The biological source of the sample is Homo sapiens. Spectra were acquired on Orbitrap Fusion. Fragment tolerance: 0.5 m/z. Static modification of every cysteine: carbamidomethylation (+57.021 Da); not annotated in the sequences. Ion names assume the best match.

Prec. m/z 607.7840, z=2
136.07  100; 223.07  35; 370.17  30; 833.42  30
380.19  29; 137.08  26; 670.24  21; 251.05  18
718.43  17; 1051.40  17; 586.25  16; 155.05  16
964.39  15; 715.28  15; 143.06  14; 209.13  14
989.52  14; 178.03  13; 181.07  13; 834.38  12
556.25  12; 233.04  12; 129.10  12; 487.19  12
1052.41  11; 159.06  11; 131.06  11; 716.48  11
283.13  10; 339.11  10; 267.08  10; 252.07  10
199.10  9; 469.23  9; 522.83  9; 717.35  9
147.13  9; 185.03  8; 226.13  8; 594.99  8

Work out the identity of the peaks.
y1 (155.05); a2 (223.07); b2-H2O (233.04); b2 (251.05); y2 (283.13); y3 (370.17); y4 (469.23); y5 (556.25); y6 (670.24); y7 (833.42); y7 iso1 (834.38); y8 (964.39); y9 (1051.40); y9 iso1 (1052.41)

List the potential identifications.
1. YSMYNSVSQK[Label:13C(6)15N(2)] - confident

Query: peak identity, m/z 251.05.
It is b2 at m/z 251.05: the first 2 residues (YS), charge 1+.

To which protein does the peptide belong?
Cap-specific mRNA (nucleoside-2'-O-)-methyltransferase 1 (CMTR1, Q8N1G2), residues 84 to 93.